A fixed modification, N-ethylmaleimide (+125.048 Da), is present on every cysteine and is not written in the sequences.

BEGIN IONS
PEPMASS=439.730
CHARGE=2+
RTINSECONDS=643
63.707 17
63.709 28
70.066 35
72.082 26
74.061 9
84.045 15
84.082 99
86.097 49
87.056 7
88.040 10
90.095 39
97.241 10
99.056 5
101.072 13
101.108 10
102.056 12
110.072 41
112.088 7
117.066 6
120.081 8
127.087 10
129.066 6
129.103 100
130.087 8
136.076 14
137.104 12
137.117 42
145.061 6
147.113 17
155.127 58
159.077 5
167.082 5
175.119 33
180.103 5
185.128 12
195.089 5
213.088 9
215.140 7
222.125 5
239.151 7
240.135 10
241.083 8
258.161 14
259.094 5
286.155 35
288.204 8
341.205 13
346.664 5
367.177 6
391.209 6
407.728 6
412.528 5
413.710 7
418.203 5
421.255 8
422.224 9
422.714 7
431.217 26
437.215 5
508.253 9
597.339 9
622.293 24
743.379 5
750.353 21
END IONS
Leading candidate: KQNAFDR, probability 0.99
Molecular formula: C37H59N13O12
Monoisotopic mass: 877.4406 Da
Matched intensity: 32%
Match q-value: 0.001
Precursor neutral mass: 877.445 Da
Order not shown by the fragments: F5-D6
Fragment matches:
| m/z | ion |
|---|---|
| 175.12 | y1 |
| 437.22 | y3 |
| 508.25 | y4 |
| 622.29 | y5 |
| 750.35 | y6 |
| 239.15 | b2-H2O |
| 240.14 | b2-NH3 |
| 286.16 | b5-H2O++ |
| 101.11 | a1 |
| 431.22 | precursor-NH3++ |
| 84.05 | immonium Q-NH3 |
| 84.08 | immonium K-NH3 |
| 87.06 | immonium N |
| 88.04 | immonium D |
| 101.07 | immonium Q |
| 112.09 | immonium R-NH3 |
| 120.08 | immonium F |

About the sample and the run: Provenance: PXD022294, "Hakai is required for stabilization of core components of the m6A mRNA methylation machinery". Sample source (organism): Drosophila melanogaster. Digested with trypsin. Acquired on Q Exactive Plus with HCD.